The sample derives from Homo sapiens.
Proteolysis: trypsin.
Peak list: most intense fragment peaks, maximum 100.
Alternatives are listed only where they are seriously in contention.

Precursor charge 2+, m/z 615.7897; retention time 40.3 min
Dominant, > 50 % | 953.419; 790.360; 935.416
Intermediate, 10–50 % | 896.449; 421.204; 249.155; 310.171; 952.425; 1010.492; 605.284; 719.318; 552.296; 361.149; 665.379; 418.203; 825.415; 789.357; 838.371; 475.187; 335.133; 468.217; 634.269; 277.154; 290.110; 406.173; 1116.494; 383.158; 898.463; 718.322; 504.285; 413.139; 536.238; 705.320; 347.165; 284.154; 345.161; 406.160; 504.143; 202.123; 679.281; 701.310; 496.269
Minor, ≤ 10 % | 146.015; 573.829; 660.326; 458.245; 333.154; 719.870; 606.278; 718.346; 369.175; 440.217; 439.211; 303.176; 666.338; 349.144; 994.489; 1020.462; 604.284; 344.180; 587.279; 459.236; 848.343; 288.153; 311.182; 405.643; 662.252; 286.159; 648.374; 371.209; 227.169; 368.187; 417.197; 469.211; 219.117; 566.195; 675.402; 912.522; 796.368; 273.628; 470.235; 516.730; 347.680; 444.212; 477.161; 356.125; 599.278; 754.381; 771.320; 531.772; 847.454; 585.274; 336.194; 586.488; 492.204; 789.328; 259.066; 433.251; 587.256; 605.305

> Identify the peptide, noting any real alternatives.
(+57.02)-YNAC(+57.02)ILEYK, probability 90%

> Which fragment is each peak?
y2 310.171
b2 335.133
b3 406.173
y3-H2O 421.204
y3 439.211
y7-NH3^2 440.217
y4 552.296
b4 566.195
b5-NH3 662.252
y5 665.379
b5 679.281
y6 825.415
y7 896.449
y8 1010.492

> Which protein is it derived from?
DNA damage-binding protein 1 (DDB1, Q16531), residues 84 to 92.

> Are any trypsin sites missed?
No.

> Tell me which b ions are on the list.
b2, b3, b4 and b5.